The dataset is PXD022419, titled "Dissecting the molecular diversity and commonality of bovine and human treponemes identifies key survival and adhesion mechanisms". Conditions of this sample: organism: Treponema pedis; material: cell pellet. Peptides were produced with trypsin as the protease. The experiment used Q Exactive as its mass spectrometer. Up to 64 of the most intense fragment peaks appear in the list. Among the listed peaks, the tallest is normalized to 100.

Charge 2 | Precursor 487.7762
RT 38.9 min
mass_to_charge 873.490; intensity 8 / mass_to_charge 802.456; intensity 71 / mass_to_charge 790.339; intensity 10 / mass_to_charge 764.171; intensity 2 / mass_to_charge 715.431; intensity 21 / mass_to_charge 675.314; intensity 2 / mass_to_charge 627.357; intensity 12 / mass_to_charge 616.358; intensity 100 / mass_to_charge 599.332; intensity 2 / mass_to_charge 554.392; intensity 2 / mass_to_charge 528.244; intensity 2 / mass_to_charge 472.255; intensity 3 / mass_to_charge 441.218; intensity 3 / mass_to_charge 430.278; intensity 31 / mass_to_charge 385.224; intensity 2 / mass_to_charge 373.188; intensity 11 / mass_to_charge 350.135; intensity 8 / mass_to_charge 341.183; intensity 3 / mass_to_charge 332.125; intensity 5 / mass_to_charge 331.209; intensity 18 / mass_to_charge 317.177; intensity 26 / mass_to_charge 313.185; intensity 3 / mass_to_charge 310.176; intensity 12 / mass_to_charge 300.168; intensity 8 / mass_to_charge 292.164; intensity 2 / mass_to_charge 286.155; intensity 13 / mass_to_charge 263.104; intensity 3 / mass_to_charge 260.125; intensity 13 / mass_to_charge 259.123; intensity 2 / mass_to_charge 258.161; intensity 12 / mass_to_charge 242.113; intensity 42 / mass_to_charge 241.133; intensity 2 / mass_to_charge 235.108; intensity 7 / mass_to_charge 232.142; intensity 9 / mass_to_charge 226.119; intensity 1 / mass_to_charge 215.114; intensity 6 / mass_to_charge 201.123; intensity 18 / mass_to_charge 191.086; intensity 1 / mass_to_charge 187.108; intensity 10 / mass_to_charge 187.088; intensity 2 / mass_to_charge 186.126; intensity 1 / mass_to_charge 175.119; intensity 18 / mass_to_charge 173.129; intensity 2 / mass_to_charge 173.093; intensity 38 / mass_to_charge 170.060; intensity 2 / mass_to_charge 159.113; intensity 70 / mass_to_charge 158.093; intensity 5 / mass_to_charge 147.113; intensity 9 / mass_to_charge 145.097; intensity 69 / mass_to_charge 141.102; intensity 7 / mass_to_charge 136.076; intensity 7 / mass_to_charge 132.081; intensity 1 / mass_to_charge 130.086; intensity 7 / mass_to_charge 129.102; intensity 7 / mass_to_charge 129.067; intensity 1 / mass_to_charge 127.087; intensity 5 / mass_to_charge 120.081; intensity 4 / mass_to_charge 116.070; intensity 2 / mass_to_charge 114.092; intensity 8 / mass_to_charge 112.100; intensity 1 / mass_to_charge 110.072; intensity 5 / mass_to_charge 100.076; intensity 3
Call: TASVWVVGR (confidence 99%)
PTMs: none
Chemical formula: C44H71N13O12
Calculated monoisotopic mass: 973.5345 Da
Bond coverage: 8 of 8
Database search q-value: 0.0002
Precursor neutral mass: 973.538 Da
Residues whose order the peaks leave open: none
Peak identities: a2 at 145.097, y1-NH3 at 158.093, internal SV-CO at 159.113, b2 at 173.093, y1 at 175.119, internal SV at 187.108, y2-NH3 at 215.114, y2 at 232.142, b3-H2O at 242.113, internal VW-CO at 258.161, b3 at 260.125, internal VW at 286.155, y5-NH3 2+ at 300.168, y3 at 331.209, b4-H2O at 341.183, internal SVW at 373.188, internal VWV at 385.224, y4 at 430.278, internal SVWV at 472.255, y5-NH3 at 599.332, y5 at 616.358, y6 at 715.431, y7 at 802.456, y8 at 873.490